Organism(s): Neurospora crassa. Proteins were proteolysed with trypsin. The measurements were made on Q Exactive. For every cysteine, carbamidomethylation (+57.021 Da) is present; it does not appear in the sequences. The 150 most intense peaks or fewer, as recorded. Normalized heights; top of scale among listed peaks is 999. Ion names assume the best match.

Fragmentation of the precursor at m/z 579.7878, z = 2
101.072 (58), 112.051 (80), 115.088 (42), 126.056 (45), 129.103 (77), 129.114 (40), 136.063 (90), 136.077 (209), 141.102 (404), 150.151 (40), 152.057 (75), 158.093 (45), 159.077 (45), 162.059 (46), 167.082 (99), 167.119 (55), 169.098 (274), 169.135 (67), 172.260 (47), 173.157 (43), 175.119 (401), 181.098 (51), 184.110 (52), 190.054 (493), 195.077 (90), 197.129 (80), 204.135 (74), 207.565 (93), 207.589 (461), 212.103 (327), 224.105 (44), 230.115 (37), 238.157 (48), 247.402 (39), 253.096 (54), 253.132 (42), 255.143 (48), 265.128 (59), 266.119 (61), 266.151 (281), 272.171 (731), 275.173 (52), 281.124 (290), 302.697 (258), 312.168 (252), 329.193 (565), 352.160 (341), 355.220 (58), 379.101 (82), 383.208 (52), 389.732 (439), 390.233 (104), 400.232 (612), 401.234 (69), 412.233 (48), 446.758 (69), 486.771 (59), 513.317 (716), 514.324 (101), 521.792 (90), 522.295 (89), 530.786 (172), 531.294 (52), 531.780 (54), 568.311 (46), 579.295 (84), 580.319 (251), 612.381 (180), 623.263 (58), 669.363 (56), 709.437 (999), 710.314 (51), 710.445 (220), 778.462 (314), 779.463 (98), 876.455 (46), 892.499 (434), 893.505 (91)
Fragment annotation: 175.119 y_1+ +R; 329.193 y_3+ +PG; 400.232 y_4+ +A; 513.317 y_5+ +L; 612.381 y_6+ +V; 709.437 y_7+ +P; 355.220 y_7++; 169.098 b_2+ +AP; 158.093 y_1-NH3+; 312.168 y_3-NH3+; 383.208 y_4-NH3+; 778.462 y_8-H3PO4+; 389.732 y_8-H3PO4++; 892.499 y_9-H3PO4+; 446.758 y_9-H3PO4++; 265.128 b_3-H2O+; 266.119 b_3-NH3+; 352.160 b_4-H3PO4+; 141.102 a_2+; 255.143 a_3+; 169.135 int PV-CO; 184.110 int PN-CO; 197.129 int PV; 212.103 int PN; 379.101 int PNS[Phospho]; 129.114 R immonium; 390.233 y_8-H3PO4++ M+1; 401.234 y_4+ M+1; 514.324 y_5+ M+1; 710.445 y_7+ M+1; 779.463 y_8-H3PO4+ M+1; 893.505 y_9-H3PO4+ M+1
Match: APNS[Phospho]PVLAPGR
Probability correct: 99%
Formula: C47H80N15O17P
Calculated mass: 1157.5594 Da
Share of listed intensity explained: 59%
Bond coverage: 7 of 10
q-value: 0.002
From protein: Eukaryotic translation initiation factor 3 subunit J (hcr-1, Q7S931)
Protein positions: 15-25
Residues the ladder does not order: A1-P2, N3-S4, P9-G10